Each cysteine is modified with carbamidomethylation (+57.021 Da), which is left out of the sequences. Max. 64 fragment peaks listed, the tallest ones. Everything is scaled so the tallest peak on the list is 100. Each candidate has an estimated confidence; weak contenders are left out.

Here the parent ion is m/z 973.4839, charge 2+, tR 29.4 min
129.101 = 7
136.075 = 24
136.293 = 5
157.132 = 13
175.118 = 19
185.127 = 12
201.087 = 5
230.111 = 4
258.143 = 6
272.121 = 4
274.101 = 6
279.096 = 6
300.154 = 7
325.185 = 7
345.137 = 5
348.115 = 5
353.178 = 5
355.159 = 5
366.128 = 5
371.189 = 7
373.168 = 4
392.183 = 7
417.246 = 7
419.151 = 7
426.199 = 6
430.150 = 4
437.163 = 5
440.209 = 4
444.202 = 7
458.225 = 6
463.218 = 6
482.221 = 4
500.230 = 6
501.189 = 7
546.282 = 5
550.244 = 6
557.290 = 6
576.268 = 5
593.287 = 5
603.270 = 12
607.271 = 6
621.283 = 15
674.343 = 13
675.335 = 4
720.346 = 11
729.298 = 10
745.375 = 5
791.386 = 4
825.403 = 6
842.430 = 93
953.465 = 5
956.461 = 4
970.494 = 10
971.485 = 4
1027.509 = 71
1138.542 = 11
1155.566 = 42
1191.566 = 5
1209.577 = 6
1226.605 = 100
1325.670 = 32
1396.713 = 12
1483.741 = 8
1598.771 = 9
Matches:
1. ALYDSAVAQGQPAGAELER (near certain, 99%)
Modified residues: none; Chemical formula: C83H132N24O30; Precursor mass error: -0.4 ppm; Share of listed intensity explained: 81%; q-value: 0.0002
Fragment ions: 1226.605 = y12+ | 842.430 = y8+ | 1027.509 = y10+ | 1155.566 = y11+ | 1325.670 = y13+ | 136.075 = Y immonium | 175.118 = y1+ | 621.283 = b6+ | 674.343 = y6+ | 157.132 = a2+ | 185.127 = b2+ | 1396.713 = y14+ | 603.270 = b6-H2O+ | 1138.542 = y11-NH3+ | 720.346 = b7+ | 970.494 = y9+ | 1598.771 = y16+ | 1483.741 = y15+ | 371.189 = internal-GAEL | 417.246 = y3+ | 463.218 = b4+ | 550.244 = b5+ | 274.101 = internal-DSA | 426.199 = internal-PAGAE | 279.096 = internal-YD | 1209.577 = y12-NH3+ | 258.143 = internal-SAV | 825.403 = y8-NH3+ | 366.128 = internal-YDS | 437.163 = internal-YDSA | 546.282 = y4+ | 593.287 = a6+ | 348.115 = internal-YDS-H2O | 745.375 = y7+ | 201.087 = internal-AE | 953.465 = y9-NH3+ | 791.386 = b8+ | 373.168 = internal-DSAV

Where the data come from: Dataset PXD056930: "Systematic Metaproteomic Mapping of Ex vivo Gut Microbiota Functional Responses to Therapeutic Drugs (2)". The sample: organism: human gut metagenome; material: feces (ex vivo cultured gut microbiota). The peptides result from digestion with trypsin. Instrument = Orbitrap Exploris 480; fragmentation = HCD.